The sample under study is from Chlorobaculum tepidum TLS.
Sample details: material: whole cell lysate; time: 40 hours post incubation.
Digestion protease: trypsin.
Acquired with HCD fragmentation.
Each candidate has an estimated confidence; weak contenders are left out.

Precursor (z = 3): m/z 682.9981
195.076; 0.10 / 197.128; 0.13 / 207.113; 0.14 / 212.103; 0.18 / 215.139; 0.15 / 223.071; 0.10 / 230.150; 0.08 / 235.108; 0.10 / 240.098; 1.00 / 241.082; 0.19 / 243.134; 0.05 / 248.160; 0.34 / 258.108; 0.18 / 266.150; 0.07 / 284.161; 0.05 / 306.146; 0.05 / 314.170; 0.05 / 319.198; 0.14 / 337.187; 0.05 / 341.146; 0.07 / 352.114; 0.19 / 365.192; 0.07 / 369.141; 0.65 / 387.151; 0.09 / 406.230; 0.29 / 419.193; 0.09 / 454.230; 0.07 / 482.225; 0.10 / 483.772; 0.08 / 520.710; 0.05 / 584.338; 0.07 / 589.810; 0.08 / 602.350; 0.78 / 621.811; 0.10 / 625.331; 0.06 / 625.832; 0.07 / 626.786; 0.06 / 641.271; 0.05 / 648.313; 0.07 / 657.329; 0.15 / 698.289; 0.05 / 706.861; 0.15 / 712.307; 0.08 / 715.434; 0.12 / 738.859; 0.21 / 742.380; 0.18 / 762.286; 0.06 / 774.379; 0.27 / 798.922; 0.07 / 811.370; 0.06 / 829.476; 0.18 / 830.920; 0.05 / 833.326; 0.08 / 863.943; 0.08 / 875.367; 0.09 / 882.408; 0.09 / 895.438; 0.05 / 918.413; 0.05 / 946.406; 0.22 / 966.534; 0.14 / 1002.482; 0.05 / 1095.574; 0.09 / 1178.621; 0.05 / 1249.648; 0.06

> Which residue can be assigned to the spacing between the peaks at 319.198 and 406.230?
Observed difference: 87.032. Matching residue: serine (S). Residue mass: 87.032.

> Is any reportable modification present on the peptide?
Yes - oxidation on M8.

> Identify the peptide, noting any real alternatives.
EQEIAYAM(+15.99)EHNIPVSATK 99%

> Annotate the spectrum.
  248.16 y2
  319.20 y3
  406.23 y4
  602.35 y6
  715.43 y7
  829.48 y8
  966.53 y9
  483.77 y9++
  1095.57 y10
  621.81 y11++
  657.33 y12++
  738.86 y13++
  774.38 y14++
  830.92 y15++
  895.44 y16++
  258.11 b2
  387.15 b3
  230.15 y2-H2O
  584.34 y6-H2O
  1178.62 y11-CH4SO
  589.81 y11-CH4SO++
  1249.65 y12-CH4SO
  625.33 y12-CH4SO++
  706.86 y13-CH4SO++
  742.38 y14-CH4SO++
  798.92 y15-CH4SO++
  240.10 b2-H2O
  241.08 b2-NH3
  369.14 b3-H2O
  482.23 b4-H2O
  197.13 PV internal
  207.11 AY-CO internal
  215.14 EI-CO internal
  235.11 AY internal
  243.13 EI internal
  266.15 PVS-H2O internal
  284.16 PVS internal
  306.15 AYA internal
  314.17 EIA internal
  365.19 HNI internal
  625.83 y12-CH4SO++ 13C

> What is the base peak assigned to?
m/z 240.098 corresponds to b2-H2O, i.e. the first 2 residues (EQ), charge 1+ after loss of water.

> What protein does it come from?
Argininosuccinate synthase (argG, Q8KDE0), residues 155 to 172.

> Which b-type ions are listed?
b2 and b3.

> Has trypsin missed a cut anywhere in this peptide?
None were missed.